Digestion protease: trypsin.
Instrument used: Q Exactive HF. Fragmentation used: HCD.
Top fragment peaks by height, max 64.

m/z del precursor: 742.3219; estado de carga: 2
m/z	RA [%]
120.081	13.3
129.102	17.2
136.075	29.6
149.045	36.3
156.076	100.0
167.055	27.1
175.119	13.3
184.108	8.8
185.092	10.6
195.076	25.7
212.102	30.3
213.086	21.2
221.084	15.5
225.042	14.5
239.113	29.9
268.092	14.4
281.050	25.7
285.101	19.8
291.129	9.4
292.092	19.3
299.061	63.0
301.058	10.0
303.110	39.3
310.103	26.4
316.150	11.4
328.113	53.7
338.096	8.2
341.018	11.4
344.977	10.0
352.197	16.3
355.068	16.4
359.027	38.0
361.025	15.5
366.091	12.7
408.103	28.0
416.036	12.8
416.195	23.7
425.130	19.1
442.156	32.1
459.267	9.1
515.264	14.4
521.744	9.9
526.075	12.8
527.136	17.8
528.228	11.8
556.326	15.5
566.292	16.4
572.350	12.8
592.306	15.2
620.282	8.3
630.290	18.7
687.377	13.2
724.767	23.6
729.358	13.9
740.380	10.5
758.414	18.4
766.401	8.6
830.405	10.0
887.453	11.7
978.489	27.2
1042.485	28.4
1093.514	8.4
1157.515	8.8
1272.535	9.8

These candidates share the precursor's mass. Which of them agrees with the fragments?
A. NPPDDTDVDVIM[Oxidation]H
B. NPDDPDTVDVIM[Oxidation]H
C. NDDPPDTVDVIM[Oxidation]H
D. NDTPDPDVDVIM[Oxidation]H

Option B, NPDDPDTVDVIM[Oxidation]H. b and y ions matched to peaks: 8 for A, 13 for B, 10 for C and 6 for D.

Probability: 99%
Fragment ions:
156.076  y1
328.113  int. PDD
303.110  y2
442.156  b4
212.102  b2
239.113  y2-CH4SO
1042.485  y9
978.489  y9-CH4SO
310.103  b3-NH3
195.076  b2-NH3
416.195  y3
285.101  y2-H2O
425.130  b4-NH3
630.290  y5
566.292  y5-CH4SO
352.197  y3-CH4SO
515.264  y4
729.358  y6
528.228  int. PDTVD
316.150  int. DTV
830.405  y7
521.744  y9++
1272.535  y11
184.108  a2
1157.515  y10
1093.514  y10-CH4SO